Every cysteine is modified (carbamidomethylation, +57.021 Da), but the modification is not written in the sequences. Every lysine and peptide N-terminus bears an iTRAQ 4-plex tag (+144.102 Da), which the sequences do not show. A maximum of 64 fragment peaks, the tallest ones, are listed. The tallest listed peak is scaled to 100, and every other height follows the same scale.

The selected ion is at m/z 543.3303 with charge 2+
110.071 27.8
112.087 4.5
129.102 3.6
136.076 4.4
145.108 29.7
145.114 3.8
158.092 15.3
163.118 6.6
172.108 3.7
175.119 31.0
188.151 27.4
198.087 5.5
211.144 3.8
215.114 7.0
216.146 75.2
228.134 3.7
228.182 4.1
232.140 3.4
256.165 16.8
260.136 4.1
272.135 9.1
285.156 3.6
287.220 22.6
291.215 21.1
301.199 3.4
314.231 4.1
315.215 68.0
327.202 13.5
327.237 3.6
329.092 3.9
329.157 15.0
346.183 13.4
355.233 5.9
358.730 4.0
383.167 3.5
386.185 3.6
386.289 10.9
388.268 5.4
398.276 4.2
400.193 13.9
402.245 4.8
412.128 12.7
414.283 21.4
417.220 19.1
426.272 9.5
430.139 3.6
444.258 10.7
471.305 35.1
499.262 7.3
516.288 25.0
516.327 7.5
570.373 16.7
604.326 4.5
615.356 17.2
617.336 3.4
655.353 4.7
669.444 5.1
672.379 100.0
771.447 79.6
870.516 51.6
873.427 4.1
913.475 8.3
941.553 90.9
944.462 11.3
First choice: AVVGVVAGGGR [confident, 99%]
Matched intensity: 72%
Bonds covered: 9 of 10
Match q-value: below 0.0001
Protein match: Large ribosomal subunit protein uL2 (Rpl8, P62918)
Taxon: Mus musculus
Observed mass: 1084.646 Da
Residues whose order the peaks leave open: none
Identified fragments: y1 at 175.119 | y2 at 232.140 | y4 at 346.183 | y5 at 417.220 | y6 at 516.288 | y7 at 615.356 | y8 at 672.379 | y9 at 771.447 | y10 at 870.516 | b1 at 216.146 | b2 at 315.215 | b3 at 414.283 | b4 at 471.305 | b5 at 570.373 | b6 at 669.444 | y1-NH3 at 158.092 | y2-NH3 at 215.114 | y3-NH3 at 272.135 | y4-NH3 at 329.157 | y5-NH3 at 400.193 | y6-NH3 at 499.262 | y8-NH3 at 655.353 | a1 at 188.151 | a2 at 287.220 | a3 at 386.289 | internal-VAG at 228.134 | internal-VVG at 256.165 | internal-VAGG at 285.156 | internal-GVVA at 327.202 | internal-VVGV at 355.233 | immonium R-NH3 at 112.087 | cleaved tag at 145.108

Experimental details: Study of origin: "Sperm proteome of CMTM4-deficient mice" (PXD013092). Sample source (organism): Mus musculus. Conditions of this sample: material: sperm; itraq mix: Cmtm4 knockout and wild type. The digestion used trypsin. Data acquired on Q Exactive.